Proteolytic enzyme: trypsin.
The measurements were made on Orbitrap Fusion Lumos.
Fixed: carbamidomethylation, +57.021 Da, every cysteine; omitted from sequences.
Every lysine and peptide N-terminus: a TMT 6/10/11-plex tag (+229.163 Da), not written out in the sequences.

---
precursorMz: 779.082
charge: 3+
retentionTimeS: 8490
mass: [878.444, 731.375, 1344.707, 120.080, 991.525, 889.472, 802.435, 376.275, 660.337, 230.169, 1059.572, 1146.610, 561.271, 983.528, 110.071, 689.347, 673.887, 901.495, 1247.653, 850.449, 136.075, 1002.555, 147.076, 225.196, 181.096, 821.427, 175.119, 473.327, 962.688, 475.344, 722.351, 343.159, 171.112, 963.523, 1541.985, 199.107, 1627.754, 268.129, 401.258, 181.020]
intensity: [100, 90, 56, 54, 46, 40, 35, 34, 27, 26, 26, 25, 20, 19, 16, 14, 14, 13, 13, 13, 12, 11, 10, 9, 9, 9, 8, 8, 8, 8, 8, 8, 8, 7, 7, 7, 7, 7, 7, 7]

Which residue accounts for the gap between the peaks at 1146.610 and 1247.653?
Taking the difference yields 101.043, in agreement with threonine (T), residue mass 101.048.

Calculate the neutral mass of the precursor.
2334.224 Da, the result of (m/z minus 1.00728) times 3.

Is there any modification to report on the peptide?
None.

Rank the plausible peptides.
ESDVAFIPTSGLSGENLITR
Confidence: 99%

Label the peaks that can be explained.
120.080 → imm(F)
171.112 → int VA
175.119 → y(1)
181.096 → int PT-H2O
199.107 → int PT
230.169 → whole tag
343.159 → int PTSG
561.271 → b(3)
660.337 → b(4)
731.375 → b(5)
802.435 → y(7)
850.449 → a(6)
878.444 → b(6)
889.472 → y(8)
991.525 → b(7)
1002.555 → y(9)
1059.572 → y(10)
1146.610 → y(11)
1247.653 → y(12)
1344.707 → y(13)

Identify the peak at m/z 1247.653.
m/z 1247.653 corresponds to y(12), i.e. the last 12 residues (TSGLSGENLITR), charge 1+.